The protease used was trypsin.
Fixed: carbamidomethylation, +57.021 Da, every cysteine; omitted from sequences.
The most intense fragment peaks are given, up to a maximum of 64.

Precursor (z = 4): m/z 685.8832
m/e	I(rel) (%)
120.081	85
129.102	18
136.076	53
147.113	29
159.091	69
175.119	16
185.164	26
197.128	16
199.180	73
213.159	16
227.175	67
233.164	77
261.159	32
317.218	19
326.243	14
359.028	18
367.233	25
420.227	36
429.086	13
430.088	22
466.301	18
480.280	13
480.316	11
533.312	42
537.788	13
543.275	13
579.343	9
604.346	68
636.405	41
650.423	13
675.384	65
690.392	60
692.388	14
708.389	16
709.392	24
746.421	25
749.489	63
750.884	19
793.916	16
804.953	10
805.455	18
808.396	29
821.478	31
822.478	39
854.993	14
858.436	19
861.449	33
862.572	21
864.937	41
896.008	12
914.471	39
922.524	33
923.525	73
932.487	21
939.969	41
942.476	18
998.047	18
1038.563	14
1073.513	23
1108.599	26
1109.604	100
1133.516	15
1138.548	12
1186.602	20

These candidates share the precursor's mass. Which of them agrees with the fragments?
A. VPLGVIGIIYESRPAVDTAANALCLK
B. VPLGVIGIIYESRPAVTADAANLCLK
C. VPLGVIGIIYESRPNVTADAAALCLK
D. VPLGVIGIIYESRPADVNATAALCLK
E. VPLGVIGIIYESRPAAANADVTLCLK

Option C: VPLGVIGIIYESRPNVTADAAALCLK. Count of matched b and y ions: 13 for A, 12 for B, 19 for C, 14 for D and 12 for E.

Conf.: almost certain
Assignments: {"y1": 147.11, "y3": 420.23, "y4": 533.31, "y5": 604.35, "y6": 675.38, "y7": 746.42, "y8": 861.45, "y9": 932.49, "y15++": 793.92, "y16++": 858.44, "y17++": 939.97, "b2": 197.13, "b4": 367.23, "b5": 466.30, "b7": 636.41, "b8": 749.49, "b9": 862.57, "b15++": 804.95, "b19++": 998.05, "y1-H2O": 129.10, "y9-H2O": 914.47, "b17-H2O++": 896.01, "internal-PLGVI": 480.32, "imm. Y": 136.08, "b15++ isotope": 805.46}